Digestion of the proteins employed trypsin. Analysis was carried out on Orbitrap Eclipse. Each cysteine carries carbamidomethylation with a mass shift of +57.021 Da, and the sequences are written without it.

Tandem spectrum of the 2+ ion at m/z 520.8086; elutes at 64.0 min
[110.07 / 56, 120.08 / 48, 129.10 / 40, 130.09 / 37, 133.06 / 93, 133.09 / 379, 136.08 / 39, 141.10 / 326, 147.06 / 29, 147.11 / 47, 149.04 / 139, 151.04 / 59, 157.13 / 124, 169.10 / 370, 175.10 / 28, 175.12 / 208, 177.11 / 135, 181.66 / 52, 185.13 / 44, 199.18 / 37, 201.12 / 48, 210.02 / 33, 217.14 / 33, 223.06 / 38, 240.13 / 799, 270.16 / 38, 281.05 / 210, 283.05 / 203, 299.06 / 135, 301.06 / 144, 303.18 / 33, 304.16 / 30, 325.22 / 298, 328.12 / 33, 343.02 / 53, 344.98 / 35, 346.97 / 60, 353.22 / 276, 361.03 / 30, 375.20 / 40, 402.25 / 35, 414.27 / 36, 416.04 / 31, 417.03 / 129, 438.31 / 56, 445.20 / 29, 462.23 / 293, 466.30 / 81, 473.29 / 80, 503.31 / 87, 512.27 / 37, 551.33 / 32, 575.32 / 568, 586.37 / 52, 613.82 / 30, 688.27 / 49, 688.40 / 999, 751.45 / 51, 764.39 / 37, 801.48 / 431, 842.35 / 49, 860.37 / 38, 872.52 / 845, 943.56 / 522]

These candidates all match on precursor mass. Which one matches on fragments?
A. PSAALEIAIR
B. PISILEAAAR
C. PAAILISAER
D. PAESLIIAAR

(C)
Series b and y, matched ions: 2 for A, 2 for B, 13 for C and 4 for D.

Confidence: almost certain, 99%
Identified fragments: 141.10 is a2; 157.13 is int AI-CO; 169.10 is b2; 175.12 is y1; 185.13 is int AI; 201.12 is int IS; 240.13 is b3; 304.16 is y2; 325.22 is a4; 353.22 is b4; 375.20 is y3; 438.31 is a5; 462.23 is y4; 466.30 is b5; 575.32 is y5; 688.40 is y6; 801.48 is y7; 872.52 is y8; 943.56 is y9